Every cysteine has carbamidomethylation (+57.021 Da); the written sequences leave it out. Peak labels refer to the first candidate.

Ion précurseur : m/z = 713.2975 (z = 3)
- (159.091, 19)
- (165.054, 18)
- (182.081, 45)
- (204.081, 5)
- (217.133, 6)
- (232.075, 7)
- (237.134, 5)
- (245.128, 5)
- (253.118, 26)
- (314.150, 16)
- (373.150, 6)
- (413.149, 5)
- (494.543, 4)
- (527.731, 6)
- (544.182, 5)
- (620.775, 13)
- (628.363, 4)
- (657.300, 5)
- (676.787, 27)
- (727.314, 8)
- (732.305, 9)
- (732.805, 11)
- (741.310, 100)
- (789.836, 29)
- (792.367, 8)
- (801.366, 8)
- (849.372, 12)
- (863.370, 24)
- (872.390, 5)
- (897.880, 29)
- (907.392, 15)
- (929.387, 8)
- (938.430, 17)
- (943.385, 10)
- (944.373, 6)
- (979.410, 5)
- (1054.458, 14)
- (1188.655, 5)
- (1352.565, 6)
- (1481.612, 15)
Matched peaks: 182.081 (y1) | 253.118 (y2) | 413.149 (y3) | 801.366 (b7) | 938.430 (b8) | 1352.565 (b12) | 676.787 (b12++) | 1481.612 (b13) | 741.310 (b13++) | 789.836 (b14++) | 863.370 (b15++) | 943.385 (b16++) | 732.305 (b13-H2O++) | 204.081 (int CA-CO) | 217.133 (int PF-CO) | 232.075 (int CA) | 245.128 (int PF) | 732.805 (b13-H2O++ isotope)
Matches: {"TGEEEVRHPSDDEPFCAY": "90%"}
PTMs: only the fixed ones
Monoisotopic mass: 2136.8695 Da
Share of listed intensity explained: 62%
Backbone bonds with an ion: 8 of 17
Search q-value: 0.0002
From protein: Elongation factor G (fusA, O66428)
Protein positions: 299-316
Protein's organism: Aquifex aeolicus
Observed mass: 2136.871 Da
Specificity: one end was not made by the enzyme
Residues whose order the peaks leave open: T1-R7, P9-D12

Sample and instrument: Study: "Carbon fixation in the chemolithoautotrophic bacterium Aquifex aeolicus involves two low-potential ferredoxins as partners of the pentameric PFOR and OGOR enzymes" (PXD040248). The sample derives from Aquifex aeolicus. The digest was prepared with trypsin. Setup: Q Exactive, HCD.